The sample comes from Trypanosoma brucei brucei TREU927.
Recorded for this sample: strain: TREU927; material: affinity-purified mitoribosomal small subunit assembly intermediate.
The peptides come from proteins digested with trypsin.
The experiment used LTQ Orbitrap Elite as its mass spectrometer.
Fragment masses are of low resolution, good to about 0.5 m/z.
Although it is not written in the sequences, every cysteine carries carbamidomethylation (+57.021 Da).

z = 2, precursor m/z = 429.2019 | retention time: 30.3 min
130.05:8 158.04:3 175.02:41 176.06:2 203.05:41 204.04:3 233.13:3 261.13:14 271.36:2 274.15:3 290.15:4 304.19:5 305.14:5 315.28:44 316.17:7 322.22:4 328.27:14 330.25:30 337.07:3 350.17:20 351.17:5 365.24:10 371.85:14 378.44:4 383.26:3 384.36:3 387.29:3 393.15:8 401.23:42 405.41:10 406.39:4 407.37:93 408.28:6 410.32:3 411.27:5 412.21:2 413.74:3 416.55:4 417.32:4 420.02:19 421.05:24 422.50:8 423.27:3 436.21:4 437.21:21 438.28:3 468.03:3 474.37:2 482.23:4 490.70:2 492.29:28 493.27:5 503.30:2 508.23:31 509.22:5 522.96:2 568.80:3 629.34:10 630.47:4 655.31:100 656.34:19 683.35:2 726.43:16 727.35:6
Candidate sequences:
  MAFAFDR (confidence 99%)
Modified residues: none | Formula: C39H56N10O10S | Mass error: -1.1 ppm | Share of listed intensity explained: 45% | Protein: Uncharacterized protein (Tb10.389.1710, Q389D7) | Residues: 67-73 | Order not shown by the fragments: none
Peak identities: 158.04: y1-NH3, 175.02: y1 or a2, 203.05: b2, 290.15: y2, 322.22: a3, 328.27: y5++, 350.17: b3, 351.17: b3 M+1, 393.15: a4, 420.02: prec-H2O++, 437.21: y3, 438.28: y3 M+1, 508.23: y4, 509.22: y4 M+1, 655.31: y5, 656.34: y5 M+1, 683.35: b6, 726.43: y6, 727.35: y6 M+1